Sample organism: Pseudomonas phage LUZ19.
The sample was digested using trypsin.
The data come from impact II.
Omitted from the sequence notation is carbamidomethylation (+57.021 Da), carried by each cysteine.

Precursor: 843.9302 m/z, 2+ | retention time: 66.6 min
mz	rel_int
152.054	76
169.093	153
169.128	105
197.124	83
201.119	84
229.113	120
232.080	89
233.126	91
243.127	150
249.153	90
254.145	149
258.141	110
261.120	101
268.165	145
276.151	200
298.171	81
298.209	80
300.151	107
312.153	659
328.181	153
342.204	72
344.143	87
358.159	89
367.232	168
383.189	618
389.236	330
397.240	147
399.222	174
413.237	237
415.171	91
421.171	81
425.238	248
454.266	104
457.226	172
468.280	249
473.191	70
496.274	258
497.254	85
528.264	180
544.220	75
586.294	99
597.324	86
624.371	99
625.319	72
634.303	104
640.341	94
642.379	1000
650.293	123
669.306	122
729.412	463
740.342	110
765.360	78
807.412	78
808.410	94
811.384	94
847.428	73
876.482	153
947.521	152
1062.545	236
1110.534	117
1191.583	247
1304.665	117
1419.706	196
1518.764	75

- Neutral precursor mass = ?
  A neutral mass of 1685.846 Da follows from (m/z − 1.00728) × 2.

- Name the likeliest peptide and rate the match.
  APVDLEDAFSPGVLEK
Confidence in the match: near certain, 99%
Could also be: none found

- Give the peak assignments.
  * 642.379 = y6
* 312.153 = PVD internal
* 383.189 = b4
* 729.412 = y7
* 389.236 = y3
* 496.274 = b5
* 468.280 = a5
* 425.238 = PVDL internal
* 1191.583 = y11
* 1062.545 = y10
* 276.151 = y2
* 1419.706 = y13
* 399.222 = GVLE internal
* 457.226 = VDLE internal
* 367.232 = PGVL internal
* 876.482 = y8
* 947.521 = y9
* 268.165 = b3
* 669.306 = PVDLED internal
* 1304.665 = y12
* 740.342 = b7
* 258.141 = y2-H2O
* 624.371 = y6-H2O
* 811.384 = b8
* 808.410 = y15++
* 358.159 = DLE internal
* 597.324 = a6
* 421.171 = DAFS internal
* 1518.764 = y14
* 625.319 = b6

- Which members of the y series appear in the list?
  y2, y3, y6, y7, y8, y9, y10, y11, y12, y13, y14 and y15.